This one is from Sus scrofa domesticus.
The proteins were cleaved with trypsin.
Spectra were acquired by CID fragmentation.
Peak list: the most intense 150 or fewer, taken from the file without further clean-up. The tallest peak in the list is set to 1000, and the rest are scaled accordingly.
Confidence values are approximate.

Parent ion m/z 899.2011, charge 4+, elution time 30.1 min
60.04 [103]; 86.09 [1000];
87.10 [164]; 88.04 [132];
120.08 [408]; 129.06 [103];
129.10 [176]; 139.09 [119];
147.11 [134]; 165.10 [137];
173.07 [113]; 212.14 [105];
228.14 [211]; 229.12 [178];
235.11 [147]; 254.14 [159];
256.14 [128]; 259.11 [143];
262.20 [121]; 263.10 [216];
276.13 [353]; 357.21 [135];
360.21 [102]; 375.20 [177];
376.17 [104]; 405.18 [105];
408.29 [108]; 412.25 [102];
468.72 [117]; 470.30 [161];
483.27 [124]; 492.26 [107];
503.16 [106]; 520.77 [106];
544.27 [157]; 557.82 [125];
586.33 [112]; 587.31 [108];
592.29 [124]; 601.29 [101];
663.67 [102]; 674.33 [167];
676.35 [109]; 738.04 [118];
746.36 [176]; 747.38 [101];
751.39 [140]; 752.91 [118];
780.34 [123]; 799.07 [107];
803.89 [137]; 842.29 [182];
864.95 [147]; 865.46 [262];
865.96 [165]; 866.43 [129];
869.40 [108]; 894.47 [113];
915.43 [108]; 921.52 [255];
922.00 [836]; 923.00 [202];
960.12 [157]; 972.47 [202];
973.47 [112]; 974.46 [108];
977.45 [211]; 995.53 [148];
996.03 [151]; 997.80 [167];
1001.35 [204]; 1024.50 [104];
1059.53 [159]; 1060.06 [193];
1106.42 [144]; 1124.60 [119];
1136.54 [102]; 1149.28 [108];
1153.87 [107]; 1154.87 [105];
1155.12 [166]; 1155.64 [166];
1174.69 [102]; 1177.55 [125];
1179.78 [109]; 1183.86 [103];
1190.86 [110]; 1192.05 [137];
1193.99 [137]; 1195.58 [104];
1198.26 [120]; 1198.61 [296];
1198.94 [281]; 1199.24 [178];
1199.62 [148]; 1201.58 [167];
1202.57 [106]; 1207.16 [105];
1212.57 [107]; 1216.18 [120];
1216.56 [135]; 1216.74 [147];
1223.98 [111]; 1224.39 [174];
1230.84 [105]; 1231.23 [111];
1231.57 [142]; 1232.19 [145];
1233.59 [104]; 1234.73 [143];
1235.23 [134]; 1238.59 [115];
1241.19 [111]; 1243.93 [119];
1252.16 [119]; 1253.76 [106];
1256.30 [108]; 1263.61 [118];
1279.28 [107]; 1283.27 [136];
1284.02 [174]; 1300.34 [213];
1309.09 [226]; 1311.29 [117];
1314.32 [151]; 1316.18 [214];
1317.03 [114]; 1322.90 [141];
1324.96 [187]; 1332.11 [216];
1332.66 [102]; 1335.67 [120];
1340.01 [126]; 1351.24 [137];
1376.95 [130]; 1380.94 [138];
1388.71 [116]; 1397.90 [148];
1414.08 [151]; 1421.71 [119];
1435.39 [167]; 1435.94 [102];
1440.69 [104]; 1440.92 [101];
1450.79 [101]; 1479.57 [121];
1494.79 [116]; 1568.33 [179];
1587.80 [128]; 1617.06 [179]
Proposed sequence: KLDLDSDGQLDFQEFLN[Deamidated]LIGGLAIAC[Carbamidomethyl]HDSFIK, 85%
Modified residues: deamidation on N17 and carbamidomethylation on C26
Elemental formula: C161H249N39O52S
Monoisotopic mass: 3592.7760 Da
Matched intensity: 26%
Protein match: Protein S100-A11 (S100A11, P31950)
Position in protein: 64-95
Precursor neutral mass: 3592.775 Da
Fragment assignments: 147.11 (y1); 977.45 (y8); 1388.71 (y13); 751.39 (y14^2+); 865.46 (y16^2+); 922.00 (y17^2+); 995.53 (y18^2+); 1060.06 (y19^2+); 357.21 (b3); 470.30 (b4); 972.47 (b9); 674.33 (b12^2+); 129.10 (y1-H2O); 592.29 (y5-NH3); 1335.67 (b25-H2O^2+); 1198.61 (p^3+); 405.18 (int. FQE); 86.09 (immonium L/I); 88.04 (immonium D); 120.08 (immonium F); 87.10 (immonium L/I 13C); 865.96 (y16^2+ 13C); 973.47 (b9 13C); 996.03 (y18^2+ 13C); 1198.94 (p^3+ 13C)